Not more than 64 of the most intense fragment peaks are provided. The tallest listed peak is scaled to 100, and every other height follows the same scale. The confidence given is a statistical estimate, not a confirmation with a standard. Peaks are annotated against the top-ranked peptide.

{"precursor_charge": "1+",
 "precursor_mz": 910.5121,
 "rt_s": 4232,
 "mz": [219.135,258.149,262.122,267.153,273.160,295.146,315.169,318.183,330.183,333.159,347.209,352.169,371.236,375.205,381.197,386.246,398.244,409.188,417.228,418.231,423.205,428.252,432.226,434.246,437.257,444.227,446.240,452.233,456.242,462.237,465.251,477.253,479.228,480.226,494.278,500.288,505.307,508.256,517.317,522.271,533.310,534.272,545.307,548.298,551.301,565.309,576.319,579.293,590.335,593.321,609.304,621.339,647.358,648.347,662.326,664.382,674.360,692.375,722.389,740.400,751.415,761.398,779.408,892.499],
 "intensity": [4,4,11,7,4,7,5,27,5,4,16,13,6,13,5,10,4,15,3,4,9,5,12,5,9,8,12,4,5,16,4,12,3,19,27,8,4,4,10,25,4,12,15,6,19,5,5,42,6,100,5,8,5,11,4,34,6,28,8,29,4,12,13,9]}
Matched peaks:
| m/z | ion |
|---|---|
| 219.14 | y_2 +SI |
| 593.32 | y_6 |
| 740.40 | y_7 +F |
| 318.18 | b_3 +AVF |
| 465.25 | b_4 +F |
| 522.27 | b_5 +G |
| 579.29 | b_6 +G |
| 692.38 | b_7 +L |
| 779.41 | b_8 +S |
| 428.25 | y_5-H2O |
| 722.39 | y_7-H2O |
| 674.36 | b_7-H2O |
| 761.40 | b_8-H2O |
| 437.26 | a_4 |
| 494.28 | a_5 |
| 551.30 | a_6 |
| 664.38 | a_7 |
| 751.42 | a_8 |
| 892.50 | p-H2O |
| 258.15 | int GLS |
| 262.12 | int FGG |
| 267.15 | int FF-CO |
| 295.15 | int FF |
| 315.17 | int GGLS |
| 352.17 | int FFG |
| 375.21 | int FGGL |
| 409.19 | int FFGG |
Proposed sequence: AVFFGGLSI (prob. 99%)
Modified residues: none; Elemental formula: C45H67N9O11; Calculated mass: 909.4960 Da; Precursor error: +9.7 ppm; Matched intensity: 63%; Measured neutral mass: 909.505 Da

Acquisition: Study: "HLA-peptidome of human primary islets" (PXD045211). Sampled organism(s): Homo sapiens. Islets lysed by bead beating in IGEPAL buffer; HLA-I complexes immunoprecipitated with W6/32 beads, peptides acid-eluted, 5 kDa filtered, C18 cleaned; nanoElute Aurora C18 60 min gradient on timsTOF SCP, DDA-PASEF. Sample details: material: pancreatic islets; clinical group: non-diabetic donor; treatment: none (untreated); extract: HLA class I-bound peptides (W6/32 immunoprecipitation). The peptides went into the measurement without being digested by a protease. Instrument for these spectra: timsTOF SCP.